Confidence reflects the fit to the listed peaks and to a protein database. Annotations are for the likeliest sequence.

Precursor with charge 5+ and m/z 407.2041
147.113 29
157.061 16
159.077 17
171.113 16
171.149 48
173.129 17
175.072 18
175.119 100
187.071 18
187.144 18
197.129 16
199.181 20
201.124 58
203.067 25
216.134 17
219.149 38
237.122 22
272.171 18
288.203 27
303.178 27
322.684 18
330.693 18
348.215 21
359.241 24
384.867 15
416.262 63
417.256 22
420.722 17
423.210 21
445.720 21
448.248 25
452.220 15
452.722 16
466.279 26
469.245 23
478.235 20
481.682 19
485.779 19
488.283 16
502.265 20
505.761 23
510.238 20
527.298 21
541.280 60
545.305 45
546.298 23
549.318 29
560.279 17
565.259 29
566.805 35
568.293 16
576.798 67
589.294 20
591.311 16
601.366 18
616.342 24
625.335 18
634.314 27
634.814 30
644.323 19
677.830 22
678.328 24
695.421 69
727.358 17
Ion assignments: 175.119: y1, 288.203: y2, 359.241: y3, 488.283: y4, 448.248: y7²⁺, 505.761: y8²⁺, 541.280: y9²⁺, 576.798: y10²⁺, 384.867: y10³⁺, 634.314: y11²⁺, 423.210: y11³⁺, 677.830: y12²⁺, 452.220: y12³⁺, 216.134: b2, 565.259: b5, 634.814: y11²⁺ M+1, 678.328: y12²⁺ M+1
Shortlist:
* SKYADLSDAAN(deam)RNHEALR, 0.80
* SKYADLSDAANRN(deam)HEALR, 0.15
Localization is not certain.

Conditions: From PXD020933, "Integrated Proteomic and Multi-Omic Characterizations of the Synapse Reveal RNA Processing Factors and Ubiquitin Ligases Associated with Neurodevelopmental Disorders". Species listed for the study: Homo sapiens and Mus musculus. The peptides result from digestion with trypsin. Tandem mass spectra were obtained on Q Exactive by means of HCD fragmentation.